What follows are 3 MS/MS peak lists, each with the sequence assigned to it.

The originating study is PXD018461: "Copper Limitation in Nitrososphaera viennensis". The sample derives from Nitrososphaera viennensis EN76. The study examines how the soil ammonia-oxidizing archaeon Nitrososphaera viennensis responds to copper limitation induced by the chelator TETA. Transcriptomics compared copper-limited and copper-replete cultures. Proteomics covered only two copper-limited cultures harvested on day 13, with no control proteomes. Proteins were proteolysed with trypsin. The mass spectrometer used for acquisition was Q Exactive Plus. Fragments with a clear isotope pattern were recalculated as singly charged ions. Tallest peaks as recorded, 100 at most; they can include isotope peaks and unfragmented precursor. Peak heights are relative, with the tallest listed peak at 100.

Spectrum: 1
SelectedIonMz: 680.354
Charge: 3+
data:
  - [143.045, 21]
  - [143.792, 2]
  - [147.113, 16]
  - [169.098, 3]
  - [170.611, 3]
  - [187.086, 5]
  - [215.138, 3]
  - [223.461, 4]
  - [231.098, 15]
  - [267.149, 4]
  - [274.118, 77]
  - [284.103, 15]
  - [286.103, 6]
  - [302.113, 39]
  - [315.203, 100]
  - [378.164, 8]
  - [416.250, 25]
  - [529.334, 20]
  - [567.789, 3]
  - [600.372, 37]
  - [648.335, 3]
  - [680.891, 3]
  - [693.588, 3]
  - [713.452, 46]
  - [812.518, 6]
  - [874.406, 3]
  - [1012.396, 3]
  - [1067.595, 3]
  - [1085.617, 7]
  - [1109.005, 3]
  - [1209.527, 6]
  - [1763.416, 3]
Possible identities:
1. DWTEFFKDGTVLALTPAK: near certain, 99%
Chemical formula: C96H143N21O28 | Theoretical neutral mass: 2038.0411 Da | Matched intensity: 86% | Organism: Nitrososphaera viennensis
Marked peaks:
y3: 315.20
a2: 274.12
y7: 713.45
b2: 302.11
y6: 600.37
y4: 416.25
y5: 529.33
y1: 147.11
b2-H2O: 284.10
internal TE: 231.10
internal TEF: 378.16
y11: 1085.62
b10-H2O: 1209.53
y8: 812.52
y11-H2O: 1067.60
internal LT: 215.14
internal PA: 169.10

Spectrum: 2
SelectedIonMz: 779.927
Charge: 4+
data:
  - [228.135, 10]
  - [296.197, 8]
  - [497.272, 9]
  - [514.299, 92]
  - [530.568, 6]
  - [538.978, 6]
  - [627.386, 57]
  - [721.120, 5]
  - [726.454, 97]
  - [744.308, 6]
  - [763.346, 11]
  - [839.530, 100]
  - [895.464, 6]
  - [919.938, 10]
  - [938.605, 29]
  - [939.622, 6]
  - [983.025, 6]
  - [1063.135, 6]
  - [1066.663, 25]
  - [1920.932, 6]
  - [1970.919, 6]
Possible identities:
1. ISIPEAERQALDIDDGDLVQVIVIPIER: very likely, 90%
Chemical formula: C137H230N36O46 | Theoretical neutral mass: 3115.6765 Da | Matched intensity: 86% | Organism: Nitrososphaera viennensis
Marked peaks:
y7: 839.53
y6: 726.45
y4: 514.30
y5: 627.39
y8: 938.61
y9: 1066.66
internal VQ: 228.14
b17^2+: 919.94
y4-NH3: 497.27
b3-H2O: 296.20

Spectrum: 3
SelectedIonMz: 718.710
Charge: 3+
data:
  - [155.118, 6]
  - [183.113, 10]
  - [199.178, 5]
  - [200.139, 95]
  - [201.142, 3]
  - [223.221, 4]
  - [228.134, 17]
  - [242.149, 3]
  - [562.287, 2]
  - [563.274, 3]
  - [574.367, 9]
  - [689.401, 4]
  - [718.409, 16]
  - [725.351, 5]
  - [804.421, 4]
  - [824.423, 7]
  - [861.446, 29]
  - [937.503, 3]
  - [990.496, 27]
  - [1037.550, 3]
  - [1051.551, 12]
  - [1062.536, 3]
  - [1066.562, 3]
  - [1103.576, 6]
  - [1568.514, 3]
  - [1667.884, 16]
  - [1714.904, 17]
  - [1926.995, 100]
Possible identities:
1. NLPDGRVEAVIEGDDATVRK: very likely, 90%
Chemical formula: C90H152N28O33 | Theoretical neutral mass: 2153.1077 Da | Matched intensity: 78% | Organism: Nitrososphaera viennensis
Marked peaks:
y18: 1927.00
a2: 200.14
y8: 861.45
y9: 990.50
b2: 228.13
y16: 1714.90
b10: 1051.55
y5: 574.37
y10: 1103.58
y6: 689.40
y7: 804.42
a2 M+1: 201.14